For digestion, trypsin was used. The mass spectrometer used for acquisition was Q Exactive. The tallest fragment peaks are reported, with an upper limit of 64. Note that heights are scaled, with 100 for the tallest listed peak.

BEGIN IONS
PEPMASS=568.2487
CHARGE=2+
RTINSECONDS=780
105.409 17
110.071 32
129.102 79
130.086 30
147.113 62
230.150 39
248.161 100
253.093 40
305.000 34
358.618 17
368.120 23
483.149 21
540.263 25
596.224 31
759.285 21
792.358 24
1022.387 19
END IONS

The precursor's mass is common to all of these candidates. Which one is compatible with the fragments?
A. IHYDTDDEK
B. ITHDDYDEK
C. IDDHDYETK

Option C: IDDHDYETK. b and y ions matched in the spectrum: 2 for A, 2 for B and 7 for C.

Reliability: secure
Marked peaks: 147.11 [y1], 248.16 [y2], 540.26 [y4], 792.36 [y6], 1022.39 [y8], 596.22 [b5], 759.29 [b6], 129.10 [y1-H2O], 130.09 [y1-NH3], 230.15 [y2-H2O], 253.09 [int DH], 368.12 [int DDH], 110.07 [immonium H]